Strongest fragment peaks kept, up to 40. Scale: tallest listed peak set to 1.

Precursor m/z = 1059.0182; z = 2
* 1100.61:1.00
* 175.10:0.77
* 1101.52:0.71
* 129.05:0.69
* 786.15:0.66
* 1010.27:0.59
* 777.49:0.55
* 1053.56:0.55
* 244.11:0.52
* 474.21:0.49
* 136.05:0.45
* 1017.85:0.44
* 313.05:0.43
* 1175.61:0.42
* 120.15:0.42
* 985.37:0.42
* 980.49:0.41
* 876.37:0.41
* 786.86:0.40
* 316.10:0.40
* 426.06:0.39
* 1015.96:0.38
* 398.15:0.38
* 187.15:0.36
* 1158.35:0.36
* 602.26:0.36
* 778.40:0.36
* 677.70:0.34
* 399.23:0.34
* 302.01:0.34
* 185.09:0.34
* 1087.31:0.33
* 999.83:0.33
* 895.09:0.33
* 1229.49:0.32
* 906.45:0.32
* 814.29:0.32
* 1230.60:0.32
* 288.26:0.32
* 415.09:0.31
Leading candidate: ENSLLEQQNDAC[Carbamidomethyl]LQSLVR, 90%
Mods: carbamidomethylation on C12
Molecular formula: C86H145N27O33S
Theoretical neutral mass: 2116.0219 Da
Precursor error: -0.0 ppm
Intensity explained: 19%
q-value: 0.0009
From protein: LD40415p (Dmel\CG14005, Q9VMM4)
Protein positions: 265-282
Neutral mass: 2116.022 Da
Order taken from the database: E1-N2, S3-Q7, N9-L13, S15-V17
Explained peaks: 175.10 [y1+], 474.21 [y4+], 602.26 [y5+], 1175.61 [y10+], 244.11 [b2+], 814.29 [b7+], 313.05 [b3-H2O+]

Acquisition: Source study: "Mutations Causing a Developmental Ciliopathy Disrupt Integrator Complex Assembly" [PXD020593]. Species listed for the study: Drosophila melanogaster and Homo sapiens. Sample details: strain: S2. The peptides result from digestion with trypsin. Spectra were acquired on Orbitrap Fusion. Fragment masses are of low resolution, good to about 0.5 m/z.